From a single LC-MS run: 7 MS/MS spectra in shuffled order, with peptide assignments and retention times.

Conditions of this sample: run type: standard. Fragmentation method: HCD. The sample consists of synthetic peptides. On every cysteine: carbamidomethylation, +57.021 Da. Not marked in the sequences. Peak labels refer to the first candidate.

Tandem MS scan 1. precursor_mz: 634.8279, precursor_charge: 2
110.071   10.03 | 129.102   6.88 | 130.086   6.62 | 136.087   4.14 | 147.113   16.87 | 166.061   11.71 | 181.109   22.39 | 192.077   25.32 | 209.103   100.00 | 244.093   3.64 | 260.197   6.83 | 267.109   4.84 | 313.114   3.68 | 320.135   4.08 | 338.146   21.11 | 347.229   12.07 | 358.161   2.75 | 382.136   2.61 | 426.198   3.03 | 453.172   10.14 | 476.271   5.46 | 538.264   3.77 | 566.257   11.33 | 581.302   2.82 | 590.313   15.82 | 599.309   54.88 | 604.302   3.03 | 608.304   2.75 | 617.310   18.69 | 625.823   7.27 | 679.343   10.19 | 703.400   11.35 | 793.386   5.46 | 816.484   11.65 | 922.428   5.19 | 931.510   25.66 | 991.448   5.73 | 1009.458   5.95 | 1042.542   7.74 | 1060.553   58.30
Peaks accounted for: 147.113 (y1 +K) | 260.197 (y2 +I) | 347.229 (y3 +S) | 476.271 (y4 +E) | 590.313 (y5 +N) | 703.400 (y6 +L) | 816.484 (y7 +L) | 931.510 (y8 +D) | 1060.553 (y9 +E) | 599.309 (y10(2+) +H) | 209.103 (b2 +AH) | 338.146 (b3 +E) | 453.172 (b4 +D) | 566.257 (b5 +L) | 679.343 (b6 +L) | 793.386 (b7 +N) | 922.428 (b8 +E) | 1009.458 (b9 +S) | 129.102 (y1-H2O) | 130.086 (y1-NH3) | 1042.542 (y9-H2O) | 320.135 (b3-H2O) | 991.448 (b9-H2O) | 181.109 (a2) | 538.264 (a5) | 625.823 (p-H2O(2+)) | 244.093 (internal NE) | 267.109 (internal HE) | 358.161 (internal EDL) | 382.136 (internal HED) | 110.071 (H immonium)
Proposed peptide: AHEDLLNESIK - 0.99
RT (min): 28.7

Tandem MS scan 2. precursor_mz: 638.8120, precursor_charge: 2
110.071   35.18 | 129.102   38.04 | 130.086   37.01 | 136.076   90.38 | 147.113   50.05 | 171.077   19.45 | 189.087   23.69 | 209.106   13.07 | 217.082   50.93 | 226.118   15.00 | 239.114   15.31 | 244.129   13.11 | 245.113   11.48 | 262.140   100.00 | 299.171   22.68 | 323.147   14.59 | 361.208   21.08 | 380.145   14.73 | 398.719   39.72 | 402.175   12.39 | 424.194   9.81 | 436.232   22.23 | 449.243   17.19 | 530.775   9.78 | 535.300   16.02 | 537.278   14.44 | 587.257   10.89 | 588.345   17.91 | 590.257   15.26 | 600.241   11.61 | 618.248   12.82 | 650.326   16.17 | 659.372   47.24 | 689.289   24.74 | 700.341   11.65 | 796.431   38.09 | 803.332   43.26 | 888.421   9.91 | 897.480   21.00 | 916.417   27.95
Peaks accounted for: 147.113 (y1 +K) | 262.140 (y2 +D) | 361.208 (y3 +V) | 659.372 (y6 +ANL) | 796.431 (y7 +H) | 398.719 (y7(2+)) | 897.480 (y8 +T) | 449.243 (y8(2+)) | 530.775 (y9(2+) +Y) | 217.082 (b2 +TD) | 380.145 (b3 +Y) | 618.248 (b5 +TH) | 689.289 (b6 +A) | 803.332 (b7 +N) | 916.417 (b8 +L) | 129.102 (y1-H2O) | 130.086 (y1-NH3) | 244.129 (y2-H2O) | 245.113 (y2-NH3) | 600.241 (b5-H2O) | 189.087 (a2) | 590.257 (a5) | 888.421 (a8) | 239.114 (internal TH) | 299.171 (internal ANL) | 323.147 (internal HAN) | 402.175 (internal YTH) | 424.194 (internal THAN) | 436.232 (internal HANL) | 110.071 (H immonium) | 136.076 (Y immonium)
Proposed peptide: TDYTHANLVDK - 0.99
RT (min): 22.7

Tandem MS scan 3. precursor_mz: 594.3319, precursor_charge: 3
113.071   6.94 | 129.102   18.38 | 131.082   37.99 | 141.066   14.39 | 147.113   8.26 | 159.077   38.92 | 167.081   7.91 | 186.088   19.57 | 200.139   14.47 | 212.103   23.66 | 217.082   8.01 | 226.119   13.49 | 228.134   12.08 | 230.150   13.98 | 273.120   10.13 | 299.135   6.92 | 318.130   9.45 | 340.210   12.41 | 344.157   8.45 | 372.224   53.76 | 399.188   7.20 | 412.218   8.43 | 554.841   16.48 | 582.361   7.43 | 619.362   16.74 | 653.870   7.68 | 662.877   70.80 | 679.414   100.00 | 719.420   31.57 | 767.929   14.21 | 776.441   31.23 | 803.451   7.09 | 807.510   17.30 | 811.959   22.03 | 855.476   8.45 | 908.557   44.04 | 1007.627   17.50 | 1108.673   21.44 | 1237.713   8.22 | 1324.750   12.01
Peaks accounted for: 147.113 (y1 +K) | 372.224 (y3 +PQ) | 582.361 (y5 +PL) | 679.414 (y6 +P) | 340.210 (y6(2+)) | 807.510 (y7 +K) | 908.557 (y8 +T) | 1007.627 (y9 +V) | 1108.673 (y10 +T) | 554.841 (y10(2+)) | 1237.713 (y11 +E) | 619.362 (y11(2+)) | 1324.750 (y12 +S) | 662.877 (y12(2+)) | 719.420 (y13(2+) +L) | 776.441 (y14(2+) +N) | 811.959 (y15(2+) +A) | 855.476 (y16(2+) +S) | 159.077 (b2 +AS) | 344.157 (b4 +AN) | 129.102 (y1-H2O) | 653.870 (y12-H2O(2+)) | 767.929 (y14-NH3(2+)) | 803.451 (y15-NH3(2+)) | 141.066 (b2-H2O) | 212.103 (b3-H2O) | 131.082 (a2) | 186.088 (internal AN) | 200.139 (internal NL-CO) | 217.082 (internal SE) | 226.119 (internal PQ) | 228.134 (internal NL) | 230.150 (internal TK) | 273.120 (internal SAN) | 318.130 (internal SET)
Proposed peptide: ASANLSETVTKPPLPQK - 0.99
RT (min): 29.4

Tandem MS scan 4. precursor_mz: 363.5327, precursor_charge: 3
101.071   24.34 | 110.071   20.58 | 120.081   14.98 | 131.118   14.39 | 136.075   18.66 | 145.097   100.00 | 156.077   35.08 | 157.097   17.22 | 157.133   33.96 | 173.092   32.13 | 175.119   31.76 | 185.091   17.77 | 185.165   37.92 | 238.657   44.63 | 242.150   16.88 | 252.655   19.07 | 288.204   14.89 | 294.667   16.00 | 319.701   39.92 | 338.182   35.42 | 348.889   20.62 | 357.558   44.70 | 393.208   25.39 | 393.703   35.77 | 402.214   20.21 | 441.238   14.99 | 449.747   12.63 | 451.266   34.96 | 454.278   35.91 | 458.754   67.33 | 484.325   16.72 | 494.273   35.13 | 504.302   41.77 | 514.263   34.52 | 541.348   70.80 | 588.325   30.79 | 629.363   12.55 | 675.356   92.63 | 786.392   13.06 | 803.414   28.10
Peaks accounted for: 175.119 (y1 +R) | 338.182 (y2 +Y) | 451.266 (y3 +I) | 588.325 (y4 +H) | 294.667 (y4(2+)) | 675.356 (y5 +S) | 803.414 (y6 +Q) | 402.214 (y6(2+)) | 458.754 (y7(2+) +L) | 494.273 (y8(2+) +A) | 173.092 (b2 +TA) | 786.392 (y6-NH3) | 393.208 (y6-H2O(2+)) | 393.703 (y6-NH3(2+)) | 449.747 (y7-H2O(2+)) | 145.097 (a2) | 242.150 (internal LQ) | 101.071 (Q immonium) | 110.071 (H immonium) | 136.075 (Y immonium)
Proposed peptide: TALQSHIYR - 0.99
RT (min): 21.1

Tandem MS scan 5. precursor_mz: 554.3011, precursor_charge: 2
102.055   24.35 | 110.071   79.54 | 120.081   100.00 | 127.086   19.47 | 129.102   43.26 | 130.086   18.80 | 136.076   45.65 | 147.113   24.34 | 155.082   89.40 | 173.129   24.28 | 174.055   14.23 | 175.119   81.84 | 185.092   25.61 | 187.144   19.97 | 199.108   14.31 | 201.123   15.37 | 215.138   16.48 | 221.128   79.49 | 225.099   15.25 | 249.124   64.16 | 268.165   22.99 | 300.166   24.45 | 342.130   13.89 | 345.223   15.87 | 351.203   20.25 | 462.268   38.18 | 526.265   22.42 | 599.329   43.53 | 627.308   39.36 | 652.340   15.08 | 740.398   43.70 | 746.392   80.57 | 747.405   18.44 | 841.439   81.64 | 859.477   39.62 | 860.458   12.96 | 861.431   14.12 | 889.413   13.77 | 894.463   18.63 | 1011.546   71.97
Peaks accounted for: 175.119 (y1 +R) | 462.268 (y4 +SSI) | 599.329 (y5 +H) | 300.166 (y5(2+)) | 746.392 (y6 +F) | 859.477 (y7 +I) | 249.124 (b2 +TF) | 221.128 (a2) | 173.129 (internal SI-CO) | 201.123 (internal SI) | 225.099 (internal HS) | 110.071 (H immonium) | 120.081 (F immonium)
Proposed peptide: TFIFHSSIR - 0.99
RT (min): 32.6

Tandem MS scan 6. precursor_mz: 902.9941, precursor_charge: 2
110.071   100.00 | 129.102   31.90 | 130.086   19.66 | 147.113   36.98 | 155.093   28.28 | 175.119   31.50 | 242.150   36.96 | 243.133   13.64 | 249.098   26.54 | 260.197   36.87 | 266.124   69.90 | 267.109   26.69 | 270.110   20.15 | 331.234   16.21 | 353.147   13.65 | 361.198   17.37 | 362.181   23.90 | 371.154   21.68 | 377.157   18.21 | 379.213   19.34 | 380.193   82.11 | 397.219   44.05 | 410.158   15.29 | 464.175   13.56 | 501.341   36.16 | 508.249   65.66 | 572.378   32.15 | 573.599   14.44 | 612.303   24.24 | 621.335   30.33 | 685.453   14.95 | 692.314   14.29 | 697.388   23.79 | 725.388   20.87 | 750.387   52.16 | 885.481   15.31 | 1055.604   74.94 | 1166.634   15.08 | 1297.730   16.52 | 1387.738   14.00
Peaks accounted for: 147.113 (y1 +K) | 260.197 (y2 +L) | 331.234 (y3 +A) | 501.341 (y5 +GL) | 572.378 (y6 +A) | 685.453 (y7 +L) | 1055.604 (y11) | 1297.730 (y13 +LE) | 243.133 (b2 +LE) | 380.193 (b3 +H) | 508.249 (b4 +Q) | 621.335 (b5 +L) | 750.387 (b6 +E) | 129.102 (y1-H2O) | 130.086 (y1-NH3) | 1166.634 (y12-H2O) | 362.181 (b3-H2O) | 242.150 (internal QL) | 249.098 (internal EH-H2O) | 266.124 (internal HQ) | 267.109 (internal EH) | 270.110 (internal PGD) | 371.154 (internal PGDT) | 110.071 (H immonium)
Proposed peptide: LEHQLEPGDTLAGLALK - 0.99
RT (min): 41.8

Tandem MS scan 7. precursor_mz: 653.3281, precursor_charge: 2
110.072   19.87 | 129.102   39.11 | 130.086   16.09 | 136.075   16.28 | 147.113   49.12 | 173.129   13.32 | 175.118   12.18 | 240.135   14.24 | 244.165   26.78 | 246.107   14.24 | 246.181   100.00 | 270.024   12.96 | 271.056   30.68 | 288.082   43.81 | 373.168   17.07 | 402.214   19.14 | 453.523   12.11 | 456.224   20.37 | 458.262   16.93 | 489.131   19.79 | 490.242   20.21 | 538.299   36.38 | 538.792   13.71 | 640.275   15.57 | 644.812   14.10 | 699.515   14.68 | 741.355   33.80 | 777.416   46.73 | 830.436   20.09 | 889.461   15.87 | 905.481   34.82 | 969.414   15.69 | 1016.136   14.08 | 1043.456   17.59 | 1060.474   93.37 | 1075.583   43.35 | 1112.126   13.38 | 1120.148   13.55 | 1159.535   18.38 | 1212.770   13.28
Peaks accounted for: 147.113 (y1 +K) | 246.181 (y2 +V) | 458.262 (y4 +PD) | 777.416 (y6 +YR) | 905.481 (y7 +Q) | 1075.583 (y9 +GL) | 538.299 (y9(2+)) | 288.082 (b3 +DDG) | 1060.474 (b9) | 1159.535 (b10 +V) | 129.102 (y1-H2O) | 130.086 (y1-NH3) | 1043.456 (b9-NH3) | 644.812 (p-NH3(2+)) | 136.075 (Y immonium)
Proposed peptide: DDGLQYRPDVK - 0.99
RT (min): 24.3